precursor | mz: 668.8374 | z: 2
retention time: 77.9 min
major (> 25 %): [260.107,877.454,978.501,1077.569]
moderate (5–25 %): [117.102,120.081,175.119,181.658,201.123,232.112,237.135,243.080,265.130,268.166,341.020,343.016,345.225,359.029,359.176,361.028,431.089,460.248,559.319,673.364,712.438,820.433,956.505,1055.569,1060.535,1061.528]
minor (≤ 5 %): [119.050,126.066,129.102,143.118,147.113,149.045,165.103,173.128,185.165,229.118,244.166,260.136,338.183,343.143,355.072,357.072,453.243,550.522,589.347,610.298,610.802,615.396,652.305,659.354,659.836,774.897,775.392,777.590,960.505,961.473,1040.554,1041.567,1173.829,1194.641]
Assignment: VC(+57.02)VTGFNVDAVR
Match confidence: 99%
Could also be: none found
Mods: carbamidomethylation on C2
Elemental formula: C57H93N17O18S
Precursor mass error: -0.2 ppm
Explained intensity: 64%
Bond coverage: 9 of 11
Observed mass: 1335.660 Da
Residues the ladder does not order: V1-C2, A10-V11
Marked peaks: 120.081 -> imm. F, 173.128 -> int(VT-CO), 175.119 -> y(1), 201.123 -> int(VT), 232.112 -> a(2), 260.107 -> b(2), 345.225 -> y(3), 359.176 -> b(3), 460.248 -> y(4), 559.319 -> y(5), 610.298 -> y(11)-H2O^2+, 610.802 -> y(11)-H2O^2+ iso1, 659.836 -> precursor-H2O^2+, 673.364 -> y(6), 820.433 -> y(7), 877.454 -> y(8), 961.473 -> y(9)-NH3, 978.501 -> y(9), 1060.535 -> y(10)-NH3, 1077.569 -> y(10)

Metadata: The specimen is from Mycobacterium tuberculosis H37Rv. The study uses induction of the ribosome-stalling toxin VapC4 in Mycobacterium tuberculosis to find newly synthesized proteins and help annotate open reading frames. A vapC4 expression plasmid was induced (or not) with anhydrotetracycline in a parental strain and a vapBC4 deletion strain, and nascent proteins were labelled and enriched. Peptides were generated by digestion with trypsin. The experiment used Orbitrap Eclipse as its mass spectrometer.